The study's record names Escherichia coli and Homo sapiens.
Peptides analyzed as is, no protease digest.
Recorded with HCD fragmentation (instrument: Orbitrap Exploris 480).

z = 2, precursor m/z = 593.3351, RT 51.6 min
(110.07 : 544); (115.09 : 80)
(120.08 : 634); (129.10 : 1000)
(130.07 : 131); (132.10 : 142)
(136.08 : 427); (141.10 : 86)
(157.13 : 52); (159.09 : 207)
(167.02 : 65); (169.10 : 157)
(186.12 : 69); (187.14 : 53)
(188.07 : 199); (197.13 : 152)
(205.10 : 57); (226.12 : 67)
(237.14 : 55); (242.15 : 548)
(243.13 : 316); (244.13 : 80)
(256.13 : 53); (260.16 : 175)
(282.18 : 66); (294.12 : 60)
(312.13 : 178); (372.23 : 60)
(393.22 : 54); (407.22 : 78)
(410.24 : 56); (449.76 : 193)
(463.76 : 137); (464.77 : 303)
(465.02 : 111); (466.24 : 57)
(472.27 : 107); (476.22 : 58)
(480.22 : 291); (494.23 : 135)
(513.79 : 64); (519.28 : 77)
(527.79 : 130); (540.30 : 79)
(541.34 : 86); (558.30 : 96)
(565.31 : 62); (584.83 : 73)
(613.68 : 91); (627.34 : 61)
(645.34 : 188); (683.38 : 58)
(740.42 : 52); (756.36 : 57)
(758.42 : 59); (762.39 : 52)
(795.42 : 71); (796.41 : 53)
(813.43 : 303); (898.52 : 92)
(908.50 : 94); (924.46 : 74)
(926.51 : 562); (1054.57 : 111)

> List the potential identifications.
KDKWSPALQI, probability 99%

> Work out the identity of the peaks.
132.10 y1 | 159.09 Imm-W | 226.12 b2-H2O | 242.15 y2-H2O | 243.13 y2-NH3 | 244.13 b2 | 256.13 internal SPA | 260.16 y2 | 282.18 internal PAL | 372.23 b3 | 407.22 b7^2 | 410.24 internal PALQ | 463.76 b8^2 | 519.28 b9-NH3^2 | 527.79 b9^2 | 540.30 b4-H2O | 558.30 b4 | 584.83 parent-NH3^2 | 645.34 b5 | 795.42 b7-H2O | 813.43 b7 | 898.52 a8 | 908.50 b8-H2O | 926.51 b8 | 1054.57 b9

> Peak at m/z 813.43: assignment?
What appears at m/z 813.43 is b7, namely the first 7 residues (KDKWSPA), charge 1+.

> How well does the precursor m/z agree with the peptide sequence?
The deviation from the calculated m/z of 593.3350 is +0.2 ppm.

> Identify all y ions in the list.
y1 and y2.